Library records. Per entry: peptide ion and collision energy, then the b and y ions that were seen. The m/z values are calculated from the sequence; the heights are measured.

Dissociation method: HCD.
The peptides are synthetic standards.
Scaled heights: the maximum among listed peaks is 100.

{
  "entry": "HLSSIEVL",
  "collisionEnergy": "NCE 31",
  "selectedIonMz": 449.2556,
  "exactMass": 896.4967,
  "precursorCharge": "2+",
  "mz_array": [132.1019,231.1703,251.1503,338.1823,425.2143,538.2984,667.3409],
  "intensity_array": [74,21,41,15,23,30,100],
  "ann": ["y_1+","y_2+","b_2+","b_3+","b_4+","b_5+","b_6+"]
}

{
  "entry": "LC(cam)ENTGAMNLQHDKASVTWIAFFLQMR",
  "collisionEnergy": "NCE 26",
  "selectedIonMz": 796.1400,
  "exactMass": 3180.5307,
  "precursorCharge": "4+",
  "mz_array": [175.1190,274.1220,306.1594,403.1646,421.2231,434.2180,513.2837,517.2075,547.3021,606.3234,618.2552,694.3705,719.6666,746.3138,757.3613,781.0403,806.8640,830.0631,841.4389,885.8985,912.4760,935.4327,970.1459,975.5063,985.9566,1023.4895,1025.5601,1078.9962,1135.5382,1171.0568,1211.6394,1282.6487,1312.6871],
  "intensity_array": [10,33,7,9,4,18,1,4,31,1,3,54,13,3,7,6,3,3,66,3,100,3,7,1,7,3,18,9,1,6,7,1,3],
  "ann": ["y_1+","b_2+","y_2+","b_3+","y_6++","y_3+","y_8++","b_4+","y_4+","y_9++","b_5+","y_5+","b_19+++","b_7+","b_20+++","b_21+++","b_14++","b_22+++","y_6+","b_16++","y_7+","b_17++","y_25+++","y_16++","b_18++","y_26+++","y_8+","b_19++","b_20++","b_21++","y_9+","y_22++","y_10+"]
}

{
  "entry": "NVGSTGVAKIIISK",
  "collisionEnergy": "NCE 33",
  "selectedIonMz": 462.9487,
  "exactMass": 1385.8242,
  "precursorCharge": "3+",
  "mz_array": [147.1128,214.1186,234.1448,347.2289,386.7682,460.3130,464.8131,515.3370,558.8530,573.3970,587.3637,636.8979,701.4920,772.5291,871.5975,928.6190,1029.6666],
  "intensity_array": [33,28,74,30,8,26,25,29,15,30,100,7,20,50,12,26,3],
  "ann": ["y_1+","b_2+","y_2+","y_3+","y_7++","y_4+","y_9++","y_10++","y_11++","y_5+","y_12++","y_13++","y_6+","y_7+","y_8+","y_9+","y_10+"]
}

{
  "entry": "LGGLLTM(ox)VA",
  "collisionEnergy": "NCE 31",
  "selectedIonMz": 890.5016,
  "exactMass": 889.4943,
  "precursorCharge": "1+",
  "mz_array": [228.1343,336.1588,341.2183,437.2065,454.3024,550.2905,555.3501,702.3855,801.4539],
  "intensity_array": [80,53,100,66,29,20,17,49,28],
  "ann": ["b_3+","y_3+","b_4+","y_4+","b_5+","y_5+","b_6+","b_7+","b_8+"]
}

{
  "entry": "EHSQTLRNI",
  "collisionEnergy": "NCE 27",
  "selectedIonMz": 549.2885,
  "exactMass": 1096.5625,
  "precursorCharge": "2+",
  "mz_array": [246.1448,267.1088,354.1408,402.2459,426.7198,482.1994,483.7412,484.7672,515.3300,583.2471,616.3777,696.3311,744.4363,831.4683,852.4323,966.4752],
  "intensity_array": [4,56,7,9,4,3,18,27,11,2,22,2,24,100,2,1],
  "ann": ["y_2+","b_2+","b_3+","y_3+","b_7++","b_4+","b_8++","y_8++","y_4+","b_5+","y_5+","b_6+","y_6+","y_7+","b_7+","b_8+"]
}

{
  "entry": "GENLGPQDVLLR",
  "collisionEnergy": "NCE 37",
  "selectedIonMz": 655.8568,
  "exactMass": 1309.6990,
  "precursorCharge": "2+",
  "mz_array": [175.1190,187.0713,288.2030,301.1143,401.2871,414.1983,420.7505,449.2613,471.2198,500.3555,615.3824,743.4410,840.4938,897.5153,1010.5993,1124.6422],
  "intensity_array": [23,37,8,34,10,2,11,2,2,30,16,8,59,100,11,4],
  "ann": ["y_1+","b_2+","y_2+","b_3+","y_3+","b_4+","y_7++","y_8++","b_5+","y_4+","y_5+","y_6+","y_7+","y_8+","y_9+","y_10+"]
}

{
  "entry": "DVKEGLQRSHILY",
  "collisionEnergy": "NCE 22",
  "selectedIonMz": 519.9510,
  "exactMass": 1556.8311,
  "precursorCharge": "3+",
  "mz_array": [182.0812,215.1026,295.1652,408.2493,515.2957,543.8063,575.8018,608.3276,632.3402,672.3751,688.8859],
  "intensity_array": [21,4,25,2,1,2,38,6,100,22,45],
  "ann": ["y_1+","b_2+","y_2+","y_3+","y_8++","y_9++","b_10++","y_10++","y_5+","y_11++","b_12++"]
}

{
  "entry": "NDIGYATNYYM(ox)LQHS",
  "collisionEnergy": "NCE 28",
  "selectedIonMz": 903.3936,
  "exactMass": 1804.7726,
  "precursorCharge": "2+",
  "mz_array": [230.0771,243.1088,343.1612,371.1674,400.1827,484.2514,563.2460,631.2868,634.2831,732.3167,735.3308,788.8586,794.3502,849.3737,957.4135,1012.4371,1071.4564,1172.5040,1243.5413,1406.6045,1463.6260],
  "intensity_array": [100,23,54,7,34,14,10,19,6,2,1,5,27,1,18,3,24,37,41,15,39],
  "ann": ["b_2+","y_2+","b_3+","y_3+","b_4+","y_4+","b_5+","y_5+","b_6+","y_12++","b_7+","y_13++","y_6+","b_8+","y_7+","b_9+","y_8+","y_9+","y_10+","y_11+","y_12+"]
}

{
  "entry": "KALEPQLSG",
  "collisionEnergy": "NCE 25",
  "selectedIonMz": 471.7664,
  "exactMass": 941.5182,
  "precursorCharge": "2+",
  "mz_array": [163.0713,200.1394,276.1554,313.2234,334.1923,390.7343,434.2504,442.2660,501.2667,539.3188,630.3093,667.3774,780.4614,867.4935],
  "intensity_array": [83,2,16,9,40,26,56,43,37,2,3,100,97,2],
  "ann": ["y_2+","b_2+","y_3+","b_3+","b_6++","b_7++","b_8++","b_4+","y_5+","b_5+","y_6+","b_6+","b_7+","b_8+"]
}

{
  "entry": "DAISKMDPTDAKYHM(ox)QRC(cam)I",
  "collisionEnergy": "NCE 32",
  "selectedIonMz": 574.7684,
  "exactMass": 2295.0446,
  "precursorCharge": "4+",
  "mz_array": [132.1019,187.0713,258.1448,292.1326,300.1554,362.1674,381.1786,387.1874,408.1989,430.6969,446.5411,448.2337,480.2288,512.2286,512.5746,550.9169,573.2608,576.2922,611.7946,637.3083,646.3229,666.3061,669.3081,704.0008,719.8319,722.3239,723.3276,727.6798,761.3498,768.3583,825.8718,860.3865,860.8871,891.3920,955.4395,959.4503,998.9555,1023.4499,1151.5448],
  "intensity_array": [17,96,4,6,17,3,5,15,13,13,3,10,12,15,65,4,3,35,54,56,15,71,64,41,35,3,15,2,42,100,29,21,3,42,5,9,5,11,2],
  "ann": ["y_1+","b_2+","b_5++","y_2+","b_3+","y_5++","b_7++","b_4+","y_9+++","y_6++","y_10+++","y_3+","b_9++","y_7++","y_12+++","y_13+++","b_11++","y_4+","y_9++","b_12++","b_6+","y_16+++","y_10++","y_17+++","y_11++","b_18+++","y_5+","y_18+++","b_7+","y_12++","y_13++","y_6+","b_15++","y_14++","y_15++","b_9+","y_16++","y_7+","y_8+"]
}

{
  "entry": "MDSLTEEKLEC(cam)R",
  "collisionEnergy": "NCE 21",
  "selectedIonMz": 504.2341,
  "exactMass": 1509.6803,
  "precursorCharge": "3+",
  "mz_array": [247.0747,334.1067,335.1496,417.7105,464.1922,482.2318,532.7557,577.2762,589.2977,632.8137,690.3272],
  "intensity_array": [18,3,2,4,1,4,17,3,10,75,100],
  "ann": ["b_2+","b_3+","y_2+","y_6++","y_3+","y_7++","y_8++","y_4+","y_9++","y_10++","y_11++"]
}

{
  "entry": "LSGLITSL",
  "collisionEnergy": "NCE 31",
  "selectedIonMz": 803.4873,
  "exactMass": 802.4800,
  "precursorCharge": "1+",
  "mz_array": [201.1234,219.1339,258.1448,320.1816,371.2289,433.2657,484.3130,585.3607,672.3926],
  "intensity_array": [14,13,72,9,100,5,18,7,3],
  "ann": ["b_2+","y_2+","b_3+","y_3+","b_4+","y_4+","b_5+","b_6+","b_7+"]
}

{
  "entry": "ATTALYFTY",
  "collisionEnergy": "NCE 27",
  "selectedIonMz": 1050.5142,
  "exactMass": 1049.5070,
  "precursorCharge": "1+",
  "mz_array": [173.0921,182.0812,274.1397,283.1288,345.1768,430.1973,458.2609,593.2606,621.3243,706.3447,768.3926,869.4404],
  "intensity_array": [10,3,17,40,91,15,100,6,53,9,17,9],
  "ann": ["b_2+","y_1+","b_3+","y_2+","b_4+","y_3+","b_5+","y_4+","b_6+","y_5+","b_7+","b_8+"]
}

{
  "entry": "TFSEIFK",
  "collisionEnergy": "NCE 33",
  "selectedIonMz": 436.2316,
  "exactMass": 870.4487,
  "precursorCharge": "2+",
  "mz_array": [147.1128,249.1234,294.1812,336.1554,385.7078,407.2653,536.3079,623.3399,770.4083],
  "intensity_array": [30,13,81,2,2,26,10,100,19],
  "ann": ["y_1+","b_2+","y_2+","b_3+","y_6++","y_3+","y_4+","y_5+","y_6+"]
}